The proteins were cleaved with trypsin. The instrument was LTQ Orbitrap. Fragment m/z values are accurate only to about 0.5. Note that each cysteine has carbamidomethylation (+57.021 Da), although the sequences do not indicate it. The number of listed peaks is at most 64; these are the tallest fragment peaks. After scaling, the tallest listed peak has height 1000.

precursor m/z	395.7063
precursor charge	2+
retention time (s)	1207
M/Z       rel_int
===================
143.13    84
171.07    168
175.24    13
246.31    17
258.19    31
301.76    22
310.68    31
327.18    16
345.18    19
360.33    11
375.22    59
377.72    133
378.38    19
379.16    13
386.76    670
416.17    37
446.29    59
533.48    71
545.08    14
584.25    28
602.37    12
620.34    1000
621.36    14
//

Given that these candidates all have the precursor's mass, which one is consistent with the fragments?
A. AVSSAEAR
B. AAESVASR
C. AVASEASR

Final answer: A, AVSSAEAR.

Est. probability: 0.99
Ions assigned: 143.13 a2, 171.07 b2, 258.19 b3, 301.76 y6-H2O++, 310.68 y6++, 375.22 y3, 386.76 p-H2O++, 416.17 b5, 446.29 y4, 533.48 y5, 620.34 y6, 621.36 y6 isotope